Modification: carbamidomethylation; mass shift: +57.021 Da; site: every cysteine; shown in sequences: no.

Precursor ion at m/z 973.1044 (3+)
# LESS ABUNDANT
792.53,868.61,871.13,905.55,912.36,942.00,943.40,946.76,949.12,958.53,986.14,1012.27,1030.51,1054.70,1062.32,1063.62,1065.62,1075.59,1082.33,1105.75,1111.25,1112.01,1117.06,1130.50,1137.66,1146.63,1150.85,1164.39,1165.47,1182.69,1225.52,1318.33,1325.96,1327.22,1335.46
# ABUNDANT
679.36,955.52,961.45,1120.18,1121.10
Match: CENSPSDTSSVAVGCLAQDFLPDSITF
Probability correct: 60%
Other contenders: -
Matched peaks: 679.36 [y6], 1120.18 [b21^2+], 792.53 [y7], 1063.62 [b20^2+], 1325.96 [b25^2+], 868.61 [b17^2+], 1164.39 [b11], 1182.69 [y10], 1054.70 [y9 or b20-H2O^2+]

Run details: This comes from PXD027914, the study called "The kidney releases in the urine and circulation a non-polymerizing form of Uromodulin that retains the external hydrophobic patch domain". Species: Homo sapiens. Conditions of this sample: method: Orbitrap Fusion Lumos, chymotrypsin digest, CID. The protein sample was treated with chymotrypsin for digestion. The spectra were recorded with CID fragmentation. Fragment m/z values are accurate only to about 0.5.